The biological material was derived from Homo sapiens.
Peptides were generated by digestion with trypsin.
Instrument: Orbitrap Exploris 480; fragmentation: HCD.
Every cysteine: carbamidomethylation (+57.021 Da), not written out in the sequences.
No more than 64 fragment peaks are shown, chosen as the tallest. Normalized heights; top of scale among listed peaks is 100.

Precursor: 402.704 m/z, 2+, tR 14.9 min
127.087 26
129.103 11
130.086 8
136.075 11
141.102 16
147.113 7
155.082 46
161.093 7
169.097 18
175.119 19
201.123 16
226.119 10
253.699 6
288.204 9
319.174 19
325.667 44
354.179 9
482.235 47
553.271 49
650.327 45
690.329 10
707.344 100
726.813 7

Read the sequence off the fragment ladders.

Precursor m/z = 402.704, charge = 2+, neutral mass = 803.393 Da.

y ions: C-terminus first, starting mass water plus a proton (19.018):
y1 175.119: +156.101 = R
y3 319.174: +144.055 = a gap, perhaps G + S
y4 482.235: +163.061 = Y
y5 553.271: +71.036 = A
y6 650.327: +97.056 = P
y7 707.344: +57.017 = G
Subtracting the last y ion from MH+: 97.06 = P

Together the steps give PGPAY[144.055 Da]R, with each open stretch written as its mass.

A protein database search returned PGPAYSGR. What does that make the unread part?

- SG: calculated 144.053, observed 144.055
Calculated mass 803.393 Da; observed 803.393 Da.

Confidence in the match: high
Explained peaks: 175.119 is y1, 319.174 is y3, 482.235 is y4, 553.271 is y5, 650.327 is y6, 325.667 is y6^2+, 707.344 is y7, 354.179 is y7^2+, 155.082 is b2, 690.329 is y7-NH3, 127.087 is a2, 141.102 is internal PA-CO, 169.097 is internal PA, 226.119 is internal GPA, 136.075 is Imm-Y